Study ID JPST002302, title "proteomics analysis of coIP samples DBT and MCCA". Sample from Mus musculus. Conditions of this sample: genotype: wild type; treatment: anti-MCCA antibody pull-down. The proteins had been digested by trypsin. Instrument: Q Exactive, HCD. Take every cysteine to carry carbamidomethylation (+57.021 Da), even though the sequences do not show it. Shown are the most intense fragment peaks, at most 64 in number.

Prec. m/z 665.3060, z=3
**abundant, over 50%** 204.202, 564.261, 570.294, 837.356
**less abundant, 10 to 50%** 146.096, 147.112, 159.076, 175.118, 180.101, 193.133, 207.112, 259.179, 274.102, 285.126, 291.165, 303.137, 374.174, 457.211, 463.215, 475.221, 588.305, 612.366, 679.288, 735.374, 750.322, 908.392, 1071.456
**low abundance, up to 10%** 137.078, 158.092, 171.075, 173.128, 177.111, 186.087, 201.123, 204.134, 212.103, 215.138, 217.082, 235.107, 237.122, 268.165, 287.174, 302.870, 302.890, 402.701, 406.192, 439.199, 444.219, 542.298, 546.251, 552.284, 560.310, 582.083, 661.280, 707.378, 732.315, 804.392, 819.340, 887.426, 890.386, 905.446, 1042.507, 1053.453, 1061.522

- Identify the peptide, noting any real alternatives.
  (ac)-LM(ox)ATLFSTYASADTGDSGK
Estimated confidence: 90%

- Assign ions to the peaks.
  y(1) (147.112); int(AS) (159.076); y(2) (204.134); int(FS-28) (207.112); int(TL) (215.138); int(DT) (217.082); int(FS) (235.107); int(SAD) (274.102); b(2)-18 (285.126); y(3) (291.165); b(2) (303.137); b(3) (374.174); y(4) (406.192); b(4)-18 (457.211); y(5) (463.215); b(4) (475.221); y(6)-18 (546.251); a(5) (560.310); y(6) (564.261); b(5)-18 (570.294); b(5) (588.305); y(7)-18 (661.280); y(7) (679.288); a(6) (707.378); y(8)-18 (732.315); b(6) (735.374); y(8) (750.322); b(7)-18 (804.392); y(9)-18 (819.340); y(9) (837.356); y(10)-18 (890.386); b(8)-18 (905.446); y(10) (908.392); y(11)-18 (1053.453); y(11) (1071.456)